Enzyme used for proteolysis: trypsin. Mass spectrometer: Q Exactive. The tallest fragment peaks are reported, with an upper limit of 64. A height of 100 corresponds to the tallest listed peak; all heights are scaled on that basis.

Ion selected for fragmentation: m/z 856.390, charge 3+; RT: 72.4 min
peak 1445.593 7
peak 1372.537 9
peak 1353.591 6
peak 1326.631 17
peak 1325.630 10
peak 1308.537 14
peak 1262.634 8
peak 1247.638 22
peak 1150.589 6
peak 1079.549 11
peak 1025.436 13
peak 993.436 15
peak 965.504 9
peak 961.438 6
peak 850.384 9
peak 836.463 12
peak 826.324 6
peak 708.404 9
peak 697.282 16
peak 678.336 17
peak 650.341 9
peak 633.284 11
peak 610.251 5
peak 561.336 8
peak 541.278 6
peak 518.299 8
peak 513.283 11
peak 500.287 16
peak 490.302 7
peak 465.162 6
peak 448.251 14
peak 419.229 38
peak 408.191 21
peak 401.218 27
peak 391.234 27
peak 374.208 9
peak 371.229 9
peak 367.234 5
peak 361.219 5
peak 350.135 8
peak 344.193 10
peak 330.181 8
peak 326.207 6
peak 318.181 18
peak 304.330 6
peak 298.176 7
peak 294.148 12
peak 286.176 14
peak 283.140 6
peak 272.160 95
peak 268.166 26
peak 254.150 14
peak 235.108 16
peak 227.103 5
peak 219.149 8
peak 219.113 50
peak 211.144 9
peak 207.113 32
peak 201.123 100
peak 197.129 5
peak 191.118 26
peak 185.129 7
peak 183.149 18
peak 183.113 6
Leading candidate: TVAFVPISGWHGDNM[+15.9949]LESSDNM[+15.9949]K - 90%
Modified residues: oxidation on M15 and oxidation on M22; Share of listed intensity explained: 66%; Bond coverage: 10 of 22; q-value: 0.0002; Order taken from the database: T1-V2, P6-H11, G12-L16, S19-D20, M22-K23
Peaks accounted for:
peak 1445.593 7 <y13-CH4SO>
peak 1372.537 9 <y12>
peak 1353.591 6 <n/a>
peak 1326.631 17 <n/a>
peak 1325.630 10 <n/a>
peak 1308.537 14 <y12-CH4SO>
peak 1262.634 8 <n/a>
peak 1247.638 22 <n/a>
peak 1150.589 6 <n/a>
peak 1079.549 11 <n/a>
peak 1025.436 13 <y18^2>
peak 993.436 15 <y18-CH4SO^2>
peak 965.504 9 <n/a>
peak 961.438 6 <n/a>
peak 850.384 9 <parent-H2O^3>
peak 836.463 12 <n/a>
peak 826.324 6 <y7>
peak 708.404 9 <n/a>
peak 697.282 16 <y6>
peak 678.336 17 <int. PISGWH>
peak 650.341 9 <n/a>
peak 633.284 11 <y6-CH4SO>
peak 610.251 5 <y5>
peak 561.336 8 <n/a>
peak 541.278 6 <int. PISGW>
peak 518.299 8 <b5>
peak 513.283 11 <n/a>
peak 500.287 16 <b5-H2O>
peak 490.302 7 <a5>
peak 465.162 6 <n/a>
peak 448.251 14 <n/a>
peak 419.229 38 <b4>
peak 408.191 21 <y3>
peak 401.218 27 <b4-H2O>
peak 391.234 27 <a4>
peak 374.208 9 <n/a>
peak 371.229 9 <n/a>
peak 367.234 5 <n/a>
peak 361.219 5 <n/a>
peak 350.135 8 <n/a>
peak 344.193 10 <y3-CH4SO>
peak 330.181 8 <n/a>
peak 326.207 6 <n/a>
peak 318.181 18 <int. VAF>
peak 304.330 6 <n/a>
peak 298.176 7 <int. PIS>
peak 294.148 12 <y2>
peak 286.176 14 <n/a>
peak 283.140 6 <n/a>
peak 272.160 95 <b3>
peak 268.166 26 <n/a>
peak 254.150 14 <b3-H2O>
peak 235.108 16 <n/a>
peak 227.103 5 <n/a>
peak 219.149 8 <n/a>
peak 219.113 50 <int. AF>
peak 211.144 9 <int. PI>
peak 207.113 32 <n/a>
peak 201.123 100 <b2>
peak 197.129 5 <int. VP>
peak 191.118 26 <int. AF-CO>
peak 185.129 7 <n/a>
peak 183.149 18 <int. PI-CO>
peak 183.113 6 <b2-H2O>